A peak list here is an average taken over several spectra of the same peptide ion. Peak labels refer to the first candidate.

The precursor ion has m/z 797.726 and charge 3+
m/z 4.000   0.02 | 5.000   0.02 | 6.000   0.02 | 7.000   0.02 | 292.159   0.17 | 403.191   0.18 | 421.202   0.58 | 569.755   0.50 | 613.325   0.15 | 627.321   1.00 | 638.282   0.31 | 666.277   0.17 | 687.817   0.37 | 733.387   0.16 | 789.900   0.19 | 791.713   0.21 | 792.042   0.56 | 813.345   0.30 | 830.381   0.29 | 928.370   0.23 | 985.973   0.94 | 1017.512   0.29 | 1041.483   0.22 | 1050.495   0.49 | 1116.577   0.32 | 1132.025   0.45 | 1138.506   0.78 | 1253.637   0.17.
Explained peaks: 666.277 y6+, 813.345 y7+, 928.370 y8+, 1138.506 y10+, 569.755 y10++, 638.282 y11++, 687.817 y12++, 830.381 y15++, 985.973 y18++, 1050.495 y19++, 1132.025 y20++, 292.159 b2+, 421.202 b3+, 1017.512 b9+, 1116.577 b10+, 1253.637 b11+, 627.321 b11++, 789.900 b14++, 403.191 b3-H2O+, 791.713 precursor-H2O+++, 792.042 precursor-NH3+++
Peptide call: KYEPTIGVEVHPLDFSTNC(cam)GK - confident, 99%
Calculated monoisotopic mass: 2390.1576 Da | Share of listed intensity explained: 93%

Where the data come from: Sample organism: Zea mays. Tandem mass spectra were obtained by CID.